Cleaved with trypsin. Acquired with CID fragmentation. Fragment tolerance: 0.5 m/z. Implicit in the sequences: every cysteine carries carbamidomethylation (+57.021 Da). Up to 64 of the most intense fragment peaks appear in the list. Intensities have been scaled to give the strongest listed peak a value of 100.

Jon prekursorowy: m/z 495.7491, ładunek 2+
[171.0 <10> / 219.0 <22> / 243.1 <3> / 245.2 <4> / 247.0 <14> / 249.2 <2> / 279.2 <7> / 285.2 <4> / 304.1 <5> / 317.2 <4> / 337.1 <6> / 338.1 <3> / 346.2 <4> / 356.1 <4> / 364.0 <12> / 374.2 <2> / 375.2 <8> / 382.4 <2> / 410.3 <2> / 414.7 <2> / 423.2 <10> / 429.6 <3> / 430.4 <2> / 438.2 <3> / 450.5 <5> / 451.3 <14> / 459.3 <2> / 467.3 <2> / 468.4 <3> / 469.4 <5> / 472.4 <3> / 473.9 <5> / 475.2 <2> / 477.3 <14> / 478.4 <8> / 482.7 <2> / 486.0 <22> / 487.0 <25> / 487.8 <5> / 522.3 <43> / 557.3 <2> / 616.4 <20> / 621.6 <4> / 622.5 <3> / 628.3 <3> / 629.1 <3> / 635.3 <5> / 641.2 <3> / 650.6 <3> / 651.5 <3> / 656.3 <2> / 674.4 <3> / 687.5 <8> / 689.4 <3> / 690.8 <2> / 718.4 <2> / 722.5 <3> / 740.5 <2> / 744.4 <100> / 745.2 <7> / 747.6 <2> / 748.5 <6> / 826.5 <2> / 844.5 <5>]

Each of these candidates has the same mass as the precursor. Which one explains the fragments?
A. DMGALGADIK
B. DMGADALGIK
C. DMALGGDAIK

B; DMGADALGIK. Matched b and y ion counts: 9 for A, 11 for B and 6 for C.

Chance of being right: 0.99
Explained peaks: a2 = 219.0, b2 = 247.0, b3 = 304.1, y3 = 317.2, y8-H2O 2+ = 364.0, b4 = 375.2, y4 = 430.4, parent-H2O 2+ = 487.0, y6 = 616.4, b7-H2O = 656.3, b7 = 674.4, y7 = 687.5, y8 = 744.4, b9-H2O = 826.5, b9 = 844.5